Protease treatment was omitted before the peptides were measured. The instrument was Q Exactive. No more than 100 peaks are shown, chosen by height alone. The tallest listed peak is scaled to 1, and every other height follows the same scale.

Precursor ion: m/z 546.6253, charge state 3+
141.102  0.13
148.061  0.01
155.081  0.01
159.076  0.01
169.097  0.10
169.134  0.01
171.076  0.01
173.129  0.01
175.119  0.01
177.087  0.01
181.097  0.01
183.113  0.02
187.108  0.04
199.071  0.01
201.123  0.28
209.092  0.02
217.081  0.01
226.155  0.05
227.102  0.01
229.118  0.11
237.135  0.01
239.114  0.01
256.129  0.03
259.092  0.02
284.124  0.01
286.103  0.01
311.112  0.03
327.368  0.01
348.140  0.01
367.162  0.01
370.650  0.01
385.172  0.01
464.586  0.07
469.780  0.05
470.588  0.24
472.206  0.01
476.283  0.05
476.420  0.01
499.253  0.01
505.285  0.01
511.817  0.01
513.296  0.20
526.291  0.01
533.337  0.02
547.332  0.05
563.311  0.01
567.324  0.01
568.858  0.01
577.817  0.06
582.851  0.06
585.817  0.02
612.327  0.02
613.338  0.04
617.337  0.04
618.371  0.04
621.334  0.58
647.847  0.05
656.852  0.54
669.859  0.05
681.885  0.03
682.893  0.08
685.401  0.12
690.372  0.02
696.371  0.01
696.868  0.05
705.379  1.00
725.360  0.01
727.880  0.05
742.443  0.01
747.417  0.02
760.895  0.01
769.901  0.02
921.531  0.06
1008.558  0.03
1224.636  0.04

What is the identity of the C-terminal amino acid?
That is alanine (A).

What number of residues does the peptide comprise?
Residues: 16.

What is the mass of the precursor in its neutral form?
1636.854 Da, obtained as 3 × (m/z − 1.00728).

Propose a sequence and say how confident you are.
- VEPASESPRPALARSA - confident

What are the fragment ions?
- 141.102: int PA-CO
- 159.076: y2-H2O
- 169.097: int PA
- 177.087: y2
- 199.071: int SE-H2O
- 201.123: a2
- 209.092: int EP-H2O
- 217.081: int SE
- 227.102: int EP
- 229.118: b2
- 256.129: int PAS
- 385.172: int EPAS
- 469.780: y9++
- 470.588: y14+++
- 472.206: int PASES
- 513.296: y10++
- 577.817: y11++
- 612.327: y12-H2O++
- 621.334: y12++
- 647.847: y13-H2O++
- 656.852: y13++
- 685.401: y7
- 696.371: y14-H2O++
- 696.868: y14-NH3++
- 705.379: y14++
- 760.895: y15-H2O++
- 769.901: y15++
- 921.531: y9-NH3
- 1008.558: y10-NH3
- 1224.636: y12-NH3